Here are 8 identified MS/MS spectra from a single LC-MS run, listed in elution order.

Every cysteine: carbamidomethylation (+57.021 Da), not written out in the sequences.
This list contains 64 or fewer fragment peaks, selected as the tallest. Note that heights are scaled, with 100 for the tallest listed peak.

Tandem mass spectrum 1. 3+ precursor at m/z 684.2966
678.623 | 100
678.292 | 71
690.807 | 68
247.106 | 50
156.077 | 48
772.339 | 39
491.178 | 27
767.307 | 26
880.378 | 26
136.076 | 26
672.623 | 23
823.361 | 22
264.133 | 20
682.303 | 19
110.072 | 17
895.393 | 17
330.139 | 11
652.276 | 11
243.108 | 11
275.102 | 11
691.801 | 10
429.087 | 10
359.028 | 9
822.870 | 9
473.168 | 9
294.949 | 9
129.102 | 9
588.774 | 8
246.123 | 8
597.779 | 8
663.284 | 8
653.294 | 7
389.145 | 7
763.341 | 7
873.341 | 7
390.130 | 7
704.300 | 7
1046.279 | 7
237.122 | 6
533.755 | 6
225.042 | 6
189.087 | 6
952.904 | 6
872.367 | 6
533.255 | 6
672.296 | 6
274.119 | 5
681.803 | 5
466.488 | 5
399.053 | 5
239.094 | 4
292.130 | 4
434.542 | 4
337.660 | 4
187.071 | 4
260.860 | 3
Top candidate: QYDTYGEEGLKDGHQSSH
Probability correct: 0.99
From protein: DnaJ homolog subfamily B member 11 (DNAJB11, Q9UBS4)
Protein's organism: Homo sapiens
Neutral mass: 2049.868 Da
Order not shown by the fragments: Q1-Y2, G6-E7, G9-L10, G13-Q15
Marked peaks:
- imm. H, 110.072
- imm. Y, 136.076
- y1, 156.077
- int GE, 187.071
- y2, 243.108
- a2, 264.133
- b2-H2O, 274.119
- b2-NH3, 275.102
- b2, 292.130
- y3, 330.139
- b3-H2O, 389.145
- b3-NH3, 390.130
- b4-NH3, 491.178
- y10 2+, 533.255
- y10 2+ isotope, 533.755
- y11-H2O 2+, 588.774
- y11 2+, 597.779
- y6, 652.276
- y12-H2O 2+, 653.294
- p-H2O 3+, 678.292
- p-NH3 3+, 678.623
- y13-H2O 2+, 681.803
- y13-NH3 2+, 682.303
- y13 2+, 690.807
- y14-H2O 2+, 763.341
- y7, 767.307
- y14 2+, 772.339
- y15 2+, 822.870
- y16 2+, 880.378
- y8, 895.393
- y17-H2O 2+, 952.904

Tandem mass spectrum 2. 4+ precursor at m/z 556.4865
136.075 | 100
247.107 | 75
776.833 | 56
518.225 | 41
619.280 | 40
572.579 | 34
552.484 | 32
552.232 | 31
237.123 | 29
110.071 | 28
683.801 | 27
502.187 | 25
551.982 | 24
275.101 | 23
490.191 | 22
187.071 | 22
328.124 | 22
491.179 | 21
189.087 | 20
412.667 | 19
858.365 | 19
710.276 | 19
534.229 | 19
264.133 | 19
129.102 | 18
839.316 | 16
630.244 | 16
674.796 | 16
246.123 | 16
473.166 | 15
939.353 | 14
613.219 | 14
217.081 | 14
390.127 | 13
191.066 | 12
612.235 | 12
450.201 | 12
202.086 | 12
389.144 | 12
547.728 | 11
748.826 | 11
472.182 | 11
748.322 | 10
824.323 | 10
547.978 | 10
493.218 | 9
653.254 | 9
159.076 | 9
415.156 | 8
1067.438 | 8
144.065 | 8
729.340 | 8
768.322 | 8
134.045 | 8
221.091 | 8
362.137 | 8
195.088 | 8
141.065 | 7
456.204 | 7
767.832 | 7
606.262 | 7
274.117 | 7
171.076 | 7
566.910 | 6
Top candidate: QYDTYGEEGLKDGHQSSHGD
Probability correct: 0.99
From protein: DnaJ homolog subfamily B member 11 (DNAJB11, Q9UBS4)
Protein's organism: Homo sapiens
Neutral mass: 2221.917 Da
Order not shown by the fragments: Q1-D3, G9-L10, G13-H14
Marked peaks:
- imm. H, 110.071
- y1, 134.045
- imm. Y, 136.075
- int GE-CO, 159.076
- int GE, 187.071
- int DT-CO, 189.087
- y2, 191.066
- int GH, 195.088
- int DT, 217.081
- int YG, 221.091
- a2, 264.133
- b2-H2O, 274.117
- b2-NH3, 275.101
- y3, 328.124
- b3-H2O, 389.144
- b3-NH3, 390.127
- y8 2+, 412.667
- y4, 415.156
- y13 3+, 456.204
- b4-H2O, 490.191
- b4-NH3, 491.179
- y5, 502.187
- y15 3+, 518.225
- y10 2+, 534.229
- p-H2O 4+, 551.982
- p-NH3 4+, 552.232
- p-NH3 4+ isotope, 552.484
- y16 3+, 572.579
- y17 3+, 606.262
- y6-H2O, 612.235
- y6-NH3, 613.219
- y12 2+, 619.280
- y6, 630.244
- b5-H2O, 653.254
- y13-H2O 2+, 674.796
- y13 2+, 683.801
- b6-H2O, 710.276
- y14 2+, 748.322
- y14 2+ isotope, 748.826
- y15-H2O 2+, 767.832
- y15-NH3 2+, 768.322
- y15 2+, 776.833
- y8, 824.323
- b7-H2O, 839.316
- y16 2+, 858.365
- y9, 939.353
- y10, 1067.438

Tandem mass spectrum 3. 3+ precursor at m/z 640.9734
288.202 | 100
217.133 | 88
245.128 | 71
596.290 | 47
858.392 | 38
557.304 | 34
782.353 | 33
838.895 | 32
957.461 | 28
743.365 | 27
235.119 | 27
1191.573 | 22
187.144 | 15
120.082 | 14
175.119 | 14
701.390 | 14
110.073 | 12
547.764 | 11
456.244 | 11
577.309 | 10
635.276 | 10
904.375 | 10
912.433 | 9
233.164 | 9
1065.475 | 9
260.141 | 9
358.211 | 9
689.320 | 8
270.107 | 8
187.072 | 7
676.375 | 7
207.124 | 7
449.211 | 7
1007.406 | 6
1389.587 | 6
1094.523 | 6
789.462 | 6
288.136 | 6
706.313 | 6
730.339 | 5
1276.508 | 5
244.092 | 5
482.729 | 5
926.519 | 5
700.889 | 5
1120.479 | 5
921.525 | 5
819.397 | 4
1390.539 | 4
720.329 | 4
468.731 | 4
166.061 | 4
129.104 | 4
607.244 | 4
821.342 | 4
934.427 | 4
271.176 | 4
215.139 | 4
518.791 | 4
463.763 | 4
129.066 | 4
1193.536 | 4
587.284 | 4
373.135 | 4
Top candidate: PFIGEGEPHVDGEPGDLR
Probability correct: 0.99
From protein: DnaJ homolog subfamily B member 11 (DNAJB11, Q9UBS4)
Protein's organism: Homo sapiens
Neutral mass: 1919.898 Da
Order not shown by the fragments: G4-E5, G6-E7, G12-E13, P14-D16
Marked peaks:
- imm. H, 110.073
- imm. F, 120.082
- y1, 175.119
- int GE, 187.072
- int PH-CO, 207.124
- a2, 217.133
- int PH, 235.119
- int GEG, 244.092
- b2, 245.128
- int PGD, 270.107
- y2-NH3, 271.176
- y2, 288.202
- b3, 358.211
- int GEGE, 373.135
- int PHVD, 449.211
- b9 2+, 482.729
- y10 2+, 547.764
- y5, 557.304
- y11-H2O 2+, 587.284
- y11 2+, 596.290
- int PHVDGE, 635.276
- y13 2+, 689.320
- b7, 730.339
- y7, 743.365
- y15 2+, 782.353
- y16 2+, 838.895
- y8, 858.392
- y17 2+, 912.433
- y9, 957.461
- y10, 1094.523
- y11, 1191.573

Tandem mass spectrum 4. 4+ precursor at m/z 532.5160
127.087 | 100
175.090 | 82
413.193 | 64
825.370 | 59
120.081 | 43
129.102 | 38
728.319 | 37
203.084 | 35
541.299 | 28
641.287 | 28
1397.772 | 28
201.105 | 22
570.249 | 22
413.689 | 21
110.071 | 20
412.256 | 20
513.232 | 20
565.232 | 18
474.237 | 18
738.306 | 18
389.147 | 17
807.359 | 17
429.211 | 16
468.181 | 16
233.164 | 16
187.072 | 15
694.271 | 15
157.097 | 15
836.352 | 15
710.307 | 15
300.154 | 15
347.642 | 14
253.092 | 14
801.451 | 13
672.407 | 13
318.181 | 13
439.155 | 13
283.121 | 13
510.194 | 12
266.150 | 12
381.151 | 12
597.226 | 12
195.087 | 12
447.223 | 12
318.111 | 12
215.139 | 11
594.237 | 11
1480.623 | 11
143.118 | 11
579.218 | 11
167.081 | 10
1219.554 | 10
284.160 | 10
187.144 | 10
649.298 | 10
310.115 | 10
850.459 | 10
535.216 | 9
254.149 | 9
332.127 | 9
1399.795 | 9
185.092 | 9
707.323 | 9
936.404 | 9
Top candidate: AMEGIFIKPSVEPSAGHDEL
Probability correct: 0.90
From protein: Stromal cell-derived factor 2-like protein 1 (SDF2L1, Q9HCN8)
Protein's organism: Homo sapiens
Neutral mass: 2126.035 Da
Order not shown by the fragments: A1-M2, I5-F6, I7-E12, H17-L20
Marked peaks:
- imm. H, 110.071
- imm. F, 120.081
- a2, 175.090
- b2, 203.084
- int PSV-H2O, 266.150
- int PSV, 284.160
- int EGI, 300.154
- int GHD, 310.115
- int MEG, 318.111
- int GIF, 318.181
- b3, 332.127
- int AGHD, 381.151
- b4, 389.147
- int KPSV, 412.256
- y8 2+, 413.193
- int GHDE, 439.155
- int EGIF, 447.223
- y4, 513.232
- int PSAGHD, 565.232
- y5, 570.249
- y6, 641.287
- b6, 649.298
- y7-H2O, 710.307
- y7, 728.319
- y8-H2O, 807.359
- y8, 825.370
- y9-H2O, 936.404
- y12-H2O, 1219.554

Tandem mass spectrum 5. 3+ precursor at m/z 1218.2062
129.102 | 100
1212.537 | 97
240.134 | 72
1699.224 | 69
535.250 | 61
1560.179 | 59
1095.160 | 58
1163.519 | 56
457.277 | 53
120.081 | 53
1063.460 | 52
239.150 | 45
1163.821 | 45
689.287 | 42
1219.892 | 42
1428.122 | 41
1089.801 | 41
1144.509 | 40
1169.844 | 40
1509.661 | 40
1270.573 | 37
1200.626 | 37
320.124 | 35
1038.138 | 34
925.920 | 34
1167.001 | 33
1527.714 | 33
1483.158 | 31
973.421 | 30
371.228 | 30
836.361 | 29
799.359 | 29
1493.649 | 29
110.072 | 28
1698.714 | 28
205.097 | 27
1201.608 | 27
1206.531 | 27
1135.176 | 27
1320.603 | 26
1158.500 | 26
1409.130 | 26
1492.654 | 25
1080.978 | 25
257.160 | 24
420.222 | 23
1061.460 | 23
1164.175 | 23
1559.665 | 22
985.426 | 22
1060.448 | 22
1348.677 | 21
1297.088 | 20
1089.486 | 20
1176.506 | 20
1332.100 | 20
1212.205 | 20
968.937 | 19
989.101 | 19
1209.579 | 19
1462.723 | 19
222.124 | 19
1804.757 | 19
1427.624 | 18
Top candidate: KQYDTYGEEGLKDGHQSSHGDIFSHFFGDFGF
Probability correct: 0.90
From protein: DnaJ homolog subfamily B member 11 (DNAJB11, Q9UBS4)
Protein's organism: Homo sapiens
Neutral mass: 3651.597 Da
Order not shown by the fragments: K1-Q2, T5-Y6, G7-E8, E9-D13, G14-S17, S18-H19, G20-D21, I22-F23, F27-F32
Marked peaks:
- imm. H, 110.072
- b2-H2O 2+, 120.081
- y2-H2O, 205.097
- b2-H2O, 239.150
- b2-NH3, 240.134
- b2, 257.160
- int FGD, 320.124
- b3, 420.222
- b4, 535.250
- y6, 689.287
- b6, 799.359
- y7, 836.361
- b17 2+, 968.937
- y8, 973.421
- b8, 985.426
- y9, 1060.448
- y9 isotope, 1061.460
- y19 2+, 1063.460
- b19 2+, 1080.978
- b21-NH3 2+, 1158.500
- b21 2+, 1167.001
- y21-NH3 2+, 1176.506
- p-H2O 3+, 1212.205
- p-NH3 3+, 1212.537
- b23 2+, 1297.088
- y11, 1320.603
- b24-NH3 2+, 1332.100
- b25 2+, 1409.130
- y26 2+, 1427.624
- y26 2+ isotope, 1428.122
- y13, 1492.654
- y13 isotope, 1493.649
- b13-H2O, 1509.661
- b13, 1527.714
- y28 2+, 1559.665
- y28 2+ isotope, 1560.179
- y30 2+, 1698.714
- y30 2+ isotope, 1699.224

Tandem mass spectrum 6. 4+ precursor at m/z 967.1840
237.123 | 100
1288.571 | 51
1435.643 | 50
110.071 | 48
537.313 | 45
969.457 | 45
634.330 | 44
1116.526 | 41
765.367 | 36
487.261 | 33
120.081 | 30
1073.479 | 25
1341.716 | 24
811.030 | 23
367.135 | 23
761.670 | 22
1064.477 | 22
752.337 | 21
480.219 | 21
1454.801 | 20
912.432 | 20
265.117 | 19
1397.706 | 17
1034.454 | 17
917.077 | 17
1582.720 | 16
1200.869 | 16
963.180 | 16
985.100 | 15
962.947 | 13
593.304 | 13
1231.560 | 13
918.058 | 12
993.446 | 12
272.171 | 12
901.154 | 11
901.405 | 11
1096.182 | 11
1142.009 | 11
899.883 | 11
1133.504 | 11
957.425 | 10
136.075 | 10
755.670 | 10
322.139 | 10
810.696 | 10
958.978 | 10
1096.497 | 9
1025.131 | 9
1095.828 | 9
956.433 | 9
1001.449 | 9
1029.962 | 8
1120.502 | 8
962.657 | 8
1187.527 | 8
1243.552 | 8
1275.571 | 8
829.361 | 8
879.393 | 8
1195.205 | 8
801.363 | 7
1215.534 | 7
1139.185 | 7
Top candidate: TYGEEGLKDGHQSSHGDIFSHFFGDFGFMFGGTPR with an M+1 precursor
Probability correct: 0.90
From protein: DnaJ homolog subfamily B member 11 (DNAJB11, Q9UBS4)
Protein's organism: Homo sapiens
Neutral mass: 3864.707 Da (M+1 peak)
Order not shown by the fragments: T1-Y2, G6-D9, G10-H11, S13-D17, G31-T33, P34-R35
Marked peaks:
- imm. H, 110.071
- imm. F, 120.081
- imm. Y, 136.075
- a2, 237.123
- b2, 265.117
- y2, 272.171
- b3, 322.139
- y5, 487.261
- y6, 634.330
- b21 3+, 761.670
- y7, 765.367
- b22 3+, 810.696
- b22 3+ isotope, 811.030
- b17 2+, 899.883
- y8, 912.432
- b25 3+, 917.077
- b18 2+, 956.433
- y9, 969.457
- b27 3+, 985.100
- b9, 993.446
- b19 2+, 1029.962
- b20-H2O 2+, 1064.477
- b20 2+, 1073.479
- y30 3+, 1095.828
- y10, 1116.526
- b21-NH3 2+, 1133.504
- b21 2+, 1142.009
- b11, 1187.527
- y33 3+, 1200.869
- b22 2+, 1215.534
- y11, 1231.560
- y23 2+, 1275.571
- y12, 1288.571
- y13, 1435.643
- y14, 1582.720

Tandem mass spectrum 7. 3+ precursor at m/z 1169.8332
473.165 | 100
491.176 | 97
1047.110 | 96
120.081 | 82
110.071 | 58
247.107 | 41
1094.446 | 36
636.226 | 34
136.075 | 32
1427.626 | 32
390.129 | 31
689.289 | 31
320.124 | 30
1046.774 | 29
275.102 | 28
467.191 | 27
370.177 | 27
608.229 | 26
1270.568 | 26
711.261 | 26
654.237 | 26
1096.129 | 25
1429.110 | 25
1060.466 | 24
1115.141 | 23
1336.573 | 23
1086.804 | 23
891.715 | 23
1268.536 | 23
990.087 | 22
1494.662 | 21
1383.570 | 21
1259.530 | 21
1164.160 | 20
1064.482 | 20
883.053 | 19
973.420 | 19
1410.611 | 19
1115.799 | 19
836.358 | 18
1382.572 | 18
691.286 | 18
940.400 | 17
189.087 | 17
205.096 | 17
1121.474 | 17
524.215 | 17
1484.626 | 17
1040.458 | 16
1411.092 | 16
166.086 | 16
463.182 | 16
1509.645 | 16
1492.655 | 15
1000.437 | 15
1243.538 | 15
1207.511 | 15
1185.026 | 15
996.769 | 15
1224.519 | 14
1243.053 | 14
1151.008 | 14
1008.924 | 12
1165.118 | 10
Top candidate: [Gln->pyro-Glu]-QYDTYGEEGLKDGHQSSHGDIFSHFFGDFGF
Probability correct: 0.99
From protein: DnaJ homolog subfamily B member 11 (DNAJB11, Q9UBS4)
Protein's organism: Homo sapiens
Neutral mass: 3506.478 Da
Order not shown by the fragments: Q1-Y2, E7-L10, K11-D12, G13-H18, G19-D20, F26-D28, F29-G30
Marked peaks:
- imm. H, 110.071
- imm. F, 120.081
- imm. Y, 136.075
- y1, 166.086
- y2-H2O, 205.096
- a2, 247.107
- b2, 275.102
- int FGD, 320.124
- y3, 370.177
- b3, 390.129
- a4, 463.182
- y4-H2O, 467.191
- b4-H2O, 473.165
- b4, 491.176
- y5-H2O, 524.215
- b5-H2O, 636.226
- b5, 654.237
- y6, 689.289
- b6, 711.261
- y7, 836.358
- y8, 973.420
- y9, 1060.466
- b20 2+, 1094.446
- p-NH3 3+, 1164.160
- y21 2+, 1185.026
- y10, 1207.511
- b22 2+, 1224.519
- b23-NH3 2+, 1259.530
- b24 2+, 1336.573
- b12, 1382.572
- b12 isotope, 1383.570
- y26 2+, 1427.626
- y13, 1492.655

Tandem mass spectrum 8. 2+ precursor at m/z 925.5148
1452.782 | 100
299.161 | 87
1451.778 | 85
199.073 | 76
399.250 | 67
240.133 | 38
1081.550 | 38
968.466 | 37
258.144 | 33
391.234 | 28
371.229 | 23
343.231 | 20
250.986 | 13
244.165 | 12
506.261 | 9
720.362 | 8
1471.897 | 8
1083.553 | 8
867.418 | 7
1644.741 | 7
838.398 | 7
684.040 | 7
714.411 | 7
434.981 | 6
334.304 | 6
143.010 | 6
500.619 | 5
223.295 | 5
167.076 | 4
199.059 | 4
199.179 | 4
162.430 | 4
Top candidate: [Carbamyl]-NIKGSLIITFDVDFPK
Probability correct: 0.90
From protein: DnaJ homolog subfamily B member 11 (DNAJB11, Q9UBS4)
Protein's organism: Homo sapiens
Neutral mass: 1849.015 Da
Order not shown by the fragments: N1-K3, G4-I7, D11-V12, P15-K16
Marked peaks:
- int GSL-H2O, 240.133
- y2, 244.165
- int GSL, 258.144
- int GSLI, 371.229
- y3, 391.234
- y4, 506.261
- y6, 720.362
- y7, 867.418
- y8, 968.466
- y9, 1081.550
- y13, 1451.778
- y13 isotope, 1452.782

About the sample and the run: Taxon: Homo sapiens. Which fragmentation method? HCD.